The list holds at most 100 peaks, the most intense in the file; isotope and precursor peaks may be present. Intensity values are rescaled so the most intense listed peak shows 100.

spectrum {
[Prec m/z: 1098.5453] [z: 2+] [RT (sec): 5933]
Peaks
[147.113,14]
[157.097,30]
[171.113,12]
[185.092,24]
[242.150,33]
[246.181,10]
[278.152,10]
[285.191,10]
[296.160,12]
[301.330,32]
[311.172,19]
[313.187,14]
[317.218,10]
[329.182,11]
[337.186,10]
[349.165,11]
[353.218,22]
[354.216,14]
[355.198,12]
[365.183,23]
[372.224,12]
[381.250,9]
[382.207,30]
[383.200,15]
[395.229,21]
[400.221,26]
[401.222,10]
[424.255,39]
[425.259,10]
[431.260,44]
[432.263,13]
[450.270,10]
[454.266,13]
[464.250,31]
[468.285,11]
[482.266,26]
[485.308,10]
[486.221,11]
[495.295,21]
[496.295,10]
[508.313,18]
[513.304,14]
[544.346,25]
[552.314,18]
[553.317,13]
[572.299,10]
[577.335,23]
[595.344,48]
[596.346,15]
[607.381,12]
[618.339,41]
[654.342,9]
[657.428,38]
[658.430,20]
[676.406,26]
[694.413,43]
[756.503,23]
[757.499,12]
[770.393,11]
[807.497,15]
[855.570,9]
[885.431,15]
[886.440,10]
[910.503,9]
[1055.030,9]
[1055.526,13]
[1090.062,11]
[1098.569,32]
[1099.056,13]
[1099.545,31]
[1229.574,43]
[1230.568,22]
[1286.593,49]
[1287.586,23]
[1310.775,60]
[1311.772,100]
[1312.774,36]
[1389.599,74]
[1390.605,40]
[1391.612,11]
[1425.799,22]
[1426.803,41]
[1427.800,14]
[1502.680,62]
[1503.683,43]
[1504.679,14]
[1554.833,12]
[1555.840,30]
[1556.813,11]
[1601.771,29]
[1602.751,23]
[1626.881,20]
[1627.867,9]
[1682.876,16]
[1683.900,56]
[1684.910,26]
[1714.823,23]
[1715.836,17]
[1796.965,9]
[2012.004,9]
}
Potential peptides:
1. SPPTVLVICGPGNNGGDGLVCAR 99%
PTMs: none
Formula: C92H154N28O30S2
Calculated mass: 2195.0827 Da
Precursor mass error: -3.0 ppm
Bonds covered: 10 of 22
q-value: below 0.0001
From protein: NAD(P)H-hydrate epimerase (Naxe, Q8K4Z3)
Residues whose order the peaks leave open: P3-V5, P11-D17, G18-V20, C21-R23
Matched peaks: 157.097 a2 | 185.092 b2 | 278.152 internal PPT-H2O | 296.160 internal PPT | 349.165 y3 | 365.183 b4-H2O | 395.229 internal PPTV | 454.266 a5 | 464.250 b5-H2O | 482.266 b5 | 508.313 internal PPTVL | 577.335 b6-H2O | 595.344 b6 | 596.346 b6+i | 607.381 internal PPTVLV | 618.339 y6 | 676.406 b7-H2O | 694.413 b7 | 807.497 b8 | 910.503 b9 | 1055.030 y22^2 | 1055.526 y22^2+i | 1229.574 y13 | 1230.568 y13+i | 1286.593 y14 | 1287.586 y14+i | 1389.599 y15 | 1390.605 y15+i | 1391.612 y15+2i | 1502.680 y16 | 1503.683 y16+i | 1504.679 y16+2i | 1714.823 y18 | 1715.836 y18+i | 2012.004 y21

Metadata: Organism: Mus musculus. Sample details: strain: C57BL/10J; extract: SDS lysate, MED FASP LysC and trypsin digest. Proteins were cut into peptides with trypsin. Mass spectrometer Q Exactive HF, fragmentation HCD.